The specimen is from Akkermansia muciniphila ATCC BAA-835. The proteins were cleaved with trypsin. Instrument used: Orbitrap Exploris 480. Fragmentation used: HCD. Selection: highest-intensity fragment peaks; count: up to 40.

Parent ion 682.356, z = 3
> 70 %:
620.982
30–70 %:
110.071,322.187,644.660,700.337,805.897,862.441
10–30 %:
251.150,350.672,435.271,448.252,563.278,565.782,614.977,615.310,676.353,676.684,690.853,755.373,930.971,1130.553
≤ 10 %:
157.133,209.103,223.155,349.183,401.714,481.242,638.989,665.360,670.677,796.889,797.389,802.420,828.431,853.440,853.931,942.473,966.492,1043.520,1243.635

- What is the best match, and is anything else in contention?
  IAHLTEHLSTNKHDVSSR [almost certain, 99%]

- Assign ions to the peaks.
  110.071 -> H immonium; 157.133 -> a2; 209.103 -> int. AH; 223.155 -> int. HL-CO; 251.150 -> int. HL; 322.187 -> b3; 349.183 -> y3; 350.672 -> y6^2+; 401.714 -> b7^2+; 435.271 -> b4; 448.252 -> y4; 481.242 -> int. HLTE; 563.278 -> y5; 565.782 -> y10^2+; 620.982 -> y16^3+; 644.660 -> y17^3+; 665.360 -> b6; 676.353 -> precursor-H2O^3+; 676.684 -> precursor-NH3^3+; 690.853 -> y12^2+; 700.337 -> y6; 755.373 -> y13^2+; 796.889 -> y14-H2O^2+; 797.389 -> y14-NH3^2+; 802.420 -> b7; 805.897 -> y14^2+; 828.431 -> y7; 853.440 -> y15-H2O^2+; 853.931 -> y15-NH3^2+; 862.441 -> y15^2+; 930.971 -> y16^2+; 942.473 -> y8; 966.492 -> y17^2+; 1043.520 -> y9; 1130.553 -> y10; 1243.635 -> y11